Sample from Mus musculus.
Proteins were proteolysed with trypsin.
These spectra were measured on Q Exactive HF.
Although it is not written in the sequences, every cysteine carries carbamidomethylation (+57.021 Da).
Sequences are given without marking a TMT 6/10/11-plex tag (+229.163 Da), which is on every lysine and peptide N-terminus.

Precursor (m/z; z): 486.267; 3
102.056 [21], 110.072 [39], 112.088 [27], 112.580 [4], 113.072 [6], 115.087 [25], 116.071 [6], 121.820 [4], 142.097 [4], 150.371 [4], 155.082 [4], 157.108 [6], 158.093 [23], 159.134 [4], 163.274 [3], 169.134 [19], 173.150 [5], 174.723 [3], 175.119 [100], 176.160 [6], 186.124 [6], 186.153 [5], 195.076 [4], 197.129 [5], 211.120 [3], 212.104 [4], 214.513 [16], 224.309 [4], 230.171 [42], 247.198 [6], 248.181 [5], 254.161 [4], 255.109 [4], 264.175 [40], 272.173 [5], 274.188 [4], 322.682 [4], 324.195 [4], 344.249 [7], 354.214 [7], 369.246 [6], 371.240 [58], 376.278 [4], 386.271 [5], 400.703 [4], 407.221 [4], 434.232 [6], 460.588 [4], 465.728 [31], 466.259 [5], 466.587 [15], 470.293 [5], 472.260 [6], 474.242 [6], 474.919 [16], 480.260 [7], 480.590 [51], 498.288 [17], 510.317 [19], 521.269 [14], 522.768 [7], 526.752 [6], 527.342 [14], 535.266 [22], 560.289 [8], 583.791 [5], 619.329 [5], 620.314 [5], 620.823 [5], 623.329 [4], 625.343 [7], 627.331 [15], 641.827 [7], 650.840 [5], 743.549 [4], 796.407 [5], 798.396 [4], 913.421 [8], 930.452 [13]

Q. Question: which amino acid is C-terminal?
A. Arginine, written R.

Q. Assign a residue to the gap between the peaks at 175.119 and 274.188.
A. The step is 99.069; valine (V) has residue mass 99.068 and matches it.

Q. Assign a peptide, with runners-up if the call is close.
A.
#1 REEGNDRPVR (prob. 0.99)

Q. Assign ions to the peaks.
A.
175.119,y1
274.188,y2
371.240,y3
186.124,y3++
527.342,y4
264.175,y4++
407.221,y7++
386.271,b1
322.682,b3++
930.452,b6
465.728,b6++
157.108,y1-H2O
158.093,y1-NH3
354.214,y3-NH3
510.317,y4-NH3
625.343,y5-NH3
796.407,y7-NH3
498.288,b2-NH3
627.331,b3-NH3
798.396,b5-NH3
913.421,b6-NH3
535.266,b7-NH3++
583.791,b8-NH3++
480.260,prec-H2O+++
480.590,prec-NH3+++
169.134,internal PV-CO
197.129,internal PV
254.161,internal RP
102.056,imm. E
112.088,imm. R-NH3
230.171,intact tag

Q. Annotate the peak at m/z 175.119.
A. The peak at m/z 175.119 is the ion y1, which here means the last residue (R), charge 1+.